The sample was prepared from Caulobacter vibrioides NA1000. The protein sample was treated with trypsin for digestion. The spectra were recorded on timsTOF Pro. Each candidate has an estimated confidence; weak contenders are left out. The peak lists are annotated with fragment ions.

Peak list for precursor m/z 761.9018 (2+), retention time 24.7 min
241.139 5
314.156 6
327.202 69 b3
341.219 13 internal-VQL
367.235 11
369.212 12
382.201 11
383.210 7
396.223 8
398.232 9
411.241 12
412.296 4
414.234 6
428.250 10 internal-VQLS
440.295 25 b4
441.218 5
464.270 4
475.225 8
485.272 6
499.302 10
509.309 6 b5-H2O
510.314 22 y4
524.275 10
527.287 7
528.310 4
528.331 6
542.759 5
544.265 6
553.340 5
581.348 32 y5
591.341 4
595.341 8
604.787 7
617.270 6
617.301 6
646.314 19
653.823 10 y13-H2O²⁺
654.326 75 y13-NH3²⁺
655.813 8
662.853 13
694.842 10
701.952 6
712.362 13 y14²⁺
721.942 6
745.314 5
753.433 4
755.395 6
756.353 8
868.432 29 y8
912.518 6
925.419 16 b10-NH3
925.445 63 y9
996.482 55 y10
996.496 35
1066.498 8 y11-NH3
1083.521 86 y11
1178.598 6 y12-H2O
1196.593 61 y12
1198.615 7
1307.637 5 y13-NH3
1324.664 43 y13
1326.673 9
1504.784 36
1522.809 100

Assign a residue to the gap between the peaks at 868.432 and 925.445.
Taking the difference yields 57.013, in agreement with glycine (G), residue mass 57.021.

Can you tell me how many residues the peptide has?
A total of 15 residues.

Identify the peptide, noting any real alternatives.
VVQLSAGDGDAHVVR
Conf.: confident

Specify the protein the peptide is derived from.
Ribonuclease D (CCNA_03717, A0A0H3CFR3), residues 39 to 53.

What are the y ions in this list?
y4, y5, y8, y9, y10, y11, y12, y13 and y14.